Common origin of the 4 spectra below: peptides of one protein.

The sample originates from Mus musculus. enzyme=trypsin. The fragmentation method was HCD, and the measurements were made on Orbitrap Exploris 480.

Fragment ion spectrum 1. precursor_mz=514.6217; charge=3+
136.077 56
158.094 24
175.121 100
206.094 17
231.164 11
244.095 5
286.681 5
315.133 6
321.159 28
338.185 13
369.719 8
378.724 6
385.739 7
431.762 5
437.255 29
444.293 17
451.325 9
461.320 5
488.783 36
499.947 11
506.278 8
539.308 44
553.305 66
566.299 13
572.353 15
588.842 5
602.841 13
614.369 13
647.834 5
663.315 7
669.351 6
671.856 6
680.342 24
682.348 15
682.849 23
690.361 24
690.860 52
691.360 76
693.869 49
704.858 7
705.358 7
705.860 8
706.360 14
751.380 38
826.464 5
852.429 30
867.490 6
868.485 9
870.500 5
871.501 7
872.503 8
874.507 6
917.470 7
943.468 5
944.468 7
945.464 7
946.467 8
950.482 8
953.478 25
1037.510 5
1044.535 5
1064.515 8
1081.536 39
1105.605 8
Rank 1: [TMTpro]-RQTTANEVYR (secure)
Assignments: 136.077 is imm Y | 158.094 is y1-NH3+ | 175.121 is y1+ | 231.164 is b1++ | 244.095 is int NE | 286.681 is b2-NH3++ | 315.133 is int ANE | 321.159 is y2-NH3+ | 338.185 is y2+ | 431.762 is b5++ | 437.255 is y3+ | 461.320 is b1+ | 488.783 is b6++ | 553.305 is b7++ | 566.299 is y4+ | 572.353 is b2-NH3+ | 602.841 is b8++ | 663.315 is y5-NH3+ | 680.342 is y5+ | 751.380 is y6+ | 852.429 is y7+ | 953.478 is y8+ | 1064.515 is y9-NH3+ | 1081.536 is y9+ | 1105.605 is b7+

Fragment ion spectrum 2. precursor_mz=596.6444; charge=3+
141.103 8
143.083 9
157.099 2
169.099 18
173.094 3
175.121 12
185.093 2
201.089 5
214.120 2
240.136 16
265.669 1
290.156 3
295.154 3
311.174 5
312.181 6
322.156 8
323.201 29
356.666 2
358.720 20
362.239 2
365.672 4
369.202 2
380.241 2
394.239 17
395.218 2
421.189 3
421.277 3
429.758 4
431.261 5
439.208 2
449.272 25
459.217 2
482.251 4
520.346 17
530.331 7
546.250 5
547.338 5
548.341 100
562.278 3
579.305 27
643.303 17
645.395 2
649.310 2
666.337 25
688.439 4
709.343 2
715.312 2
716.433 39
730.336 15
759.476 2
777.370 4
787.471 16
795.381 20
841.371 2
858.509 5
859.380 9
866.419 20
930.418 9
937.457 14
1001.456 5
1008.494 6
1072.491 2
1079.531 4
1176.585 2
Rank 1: [TMTpro]-GSVPAAAAESPSM[Oxidation]HR (secure)
Assignments: 141.103 is int PA-CO | 143.083 is int AA | 157.099 is int SP-CO | 169.099 is int PA | 173.094 is int AE-CO | 175.121 is y1+ | 185.093 is int SP | 201.089 is int AE | 214.120 is int AAA | 240.136 is int PAA | 290.156 is y5-CH4SO++ | 295.154 is y2-NH3+ | 311.174 is int PAAA | 312.181 is y2+ | 322.156 is y5++ | 356.666 is y6-H2O++ | 362.239 is b1+ | 365.672 is y6++ | 395.218 is y3-CH4SO+ | 421.189 is y7-H2O++ | 421.277 is a2+ | 431.261 is b2-H2O+ | 449.272 is b2+ | 459.217 is y3+ | 482.251 is y4-CH4SO+ | 520.346 is a3+ | 530.331 is b3-H2O+ | 546.250 is y4+ | 548.341 is b3+ | 579.305 is y5-CH4SO+ | 643.303 is y5+ | 645.395 is b4+ | 666.337 is y6-CH4SO+ | 688.439 is a5+ | 716.433 is b5+ | 730.336 is y6+ | 759.476 is a6+ | 787.471 is b6+ | 795.381 is y7-CH4SO+ | 841.371 is y7-H2O+ | 858.509 is b7+ | 859.380 is y7+ | 866.419 is y8-CH4SO+ | 930.418 is y8+ | 937.457 is y9-CH4SO+ | 1001.456 is y9+ | 1008.494 is y10-CH4SO+ | 1072.491 is y10+ | 1079.531 is y11-CH4SO+ | 1176.585 is y12-CH4SO+

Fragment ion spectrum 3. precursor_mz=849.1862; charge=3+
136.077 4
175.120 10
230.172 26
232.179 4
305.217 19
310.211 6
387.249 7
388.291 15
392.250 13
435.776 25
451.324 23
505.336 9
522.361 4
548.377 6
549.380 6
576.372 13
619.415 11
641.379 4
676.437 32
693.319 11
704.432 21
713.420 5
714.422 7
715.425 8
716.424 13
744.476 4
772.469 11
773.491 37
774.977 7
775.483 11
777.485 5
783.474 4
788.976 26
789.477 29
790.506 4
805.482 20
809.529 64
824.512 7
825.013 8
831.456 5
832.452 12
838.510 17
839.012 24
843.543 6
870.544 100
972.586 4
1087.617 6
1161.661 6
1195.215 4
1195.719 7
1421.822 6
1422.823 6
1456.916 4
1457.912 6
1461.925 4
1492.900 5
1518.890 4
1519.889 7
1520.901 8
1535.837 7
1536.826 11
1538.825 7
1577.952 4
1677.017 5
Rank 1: [TMTpro]-SLAQTPGQGK[TMTpro]VPPGPAK[TMTpro] (secure)
Assignments: 305.217 is cleaved tag | 310.211 is y3++ | 387.249 is y5++ | 392.250 is b1+ | 435.776 is y6++ | 451.324 is y1+ | 505.336 is b2+ | 522.361 is y2+ | 548.377 is a3+ | 576.372 is b3+ | 619.415 is y3+ | 676.437 is y4+ | 704.432 is b4+ | 772.469 is int PGQGK[TMTpro] | 773.491 is y5+ | 777.485 is a5+ | 788.976 is b10++ | 789.477 is b10++ M+1 | 805.482 is b5+ | 838.510 is b11++ | 839.012 is b11++ M+1 | 870.544 is y6+ | 1087.617 is b8+

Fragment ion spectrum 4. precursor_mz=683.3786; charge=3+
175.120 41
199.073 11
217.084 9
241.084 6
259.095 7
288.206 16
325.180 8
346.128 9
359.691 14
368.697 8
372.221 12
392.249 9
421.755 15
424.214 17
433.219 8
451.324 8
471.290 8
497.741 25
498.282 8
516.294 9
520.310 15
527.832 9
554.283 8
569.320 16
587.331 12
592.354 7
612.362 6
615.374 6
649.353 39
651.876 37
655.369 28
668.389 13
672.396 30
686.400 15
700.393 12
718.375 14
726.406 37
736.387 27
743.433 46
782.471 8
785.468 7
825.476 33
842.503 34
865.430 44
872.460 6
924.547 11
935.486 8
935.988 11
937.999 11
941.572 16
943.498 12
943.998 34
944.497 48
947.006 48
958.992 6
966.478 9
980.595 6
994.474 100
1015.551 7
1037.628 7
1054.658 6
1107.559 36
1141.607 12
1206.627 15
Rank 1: [TMTpro]-SQESEELVVAGGGGLRR (secure)
Assignments: 175.120 is y1+ | 199.073 is int ES-H2O | 217.084 is int ES | 241.084 is int EE-H2O | 259.095 is int EE | 346.128 is int ESE | 372.221 is y8++ | 392.249 is b1+ | 421.755 is y9++ | 471.290 is y10++ | 520.310 is b2+ | 527.832 is y11++ | 592.354 is y12++ | 615.374 is y6+ | 649.353 is b3+ | 655.369 is y7-NH3+ | 672.396 is y7+ | 700.393 is y14++ | 718.375 is b4-H2O+ | 726.406 is y8-NH3+ | 736.387 is b4+ | 743.433 is y8+ | 825.476 is y9-NH3+ | 842.503 is y9+ | 865.430 is b5+ | 924.547 is y10-NH3+ | 941.572 is y10+ | 966.478 is a6+ | 994.474 is b6+ | 1037.628 is y11-NH3+ | 1054.658 is y11+ | 1107.559 is b7+ | 1206.627 is b8+

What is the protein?
Protein piccolo (Pclo, Q9QYX7).